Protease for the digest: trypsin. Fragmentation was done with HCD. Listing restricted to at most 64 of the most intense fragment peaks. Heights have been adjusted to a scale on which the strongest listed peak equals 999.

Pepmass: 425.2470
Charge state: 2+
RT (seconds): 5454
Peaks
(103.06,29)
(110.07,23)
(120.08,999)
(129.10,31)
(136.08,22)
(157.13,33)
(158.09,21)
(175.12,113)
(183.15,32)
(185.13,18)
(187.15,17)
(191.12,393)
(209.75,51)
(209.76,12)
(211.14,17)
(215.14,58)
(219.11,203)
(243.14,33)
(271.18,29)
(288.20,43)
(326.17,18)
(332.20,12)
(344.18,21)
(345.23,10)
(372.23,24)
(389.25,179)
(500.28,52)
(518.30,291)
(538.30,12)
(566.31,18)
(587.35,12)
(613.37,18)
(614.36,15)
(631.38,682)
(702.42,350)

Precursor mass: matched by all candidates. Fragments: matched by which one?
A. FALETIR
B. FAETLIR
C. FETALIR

Final answer: A, FALETIR. The b and y ions that match come to 8 for A, 5 for B and 3 for C.

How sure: 0.99
Assigned peaks:
imm F: 120.08
int(AL-CO): 157.13
y1-NH3: 158.09
y1: 175.12
int(AL): 185.13
int(TI-CO): 187.15
a2: 191.12
int(TI): 215.14
b2: 219.11
int(LE): 243.14
y2-NH3: 271.18
y2: 288.20
int(LET-H2O): 326.17
b3: 332.20
int(LET): 344.18
y3-NH3: 372.23
y3: 389.25
y4-H2O: 500.28
y4: 518.30
y5-H2O: 613.37
y5-NH3: 614.36
y5: 631.38
y6: 702.42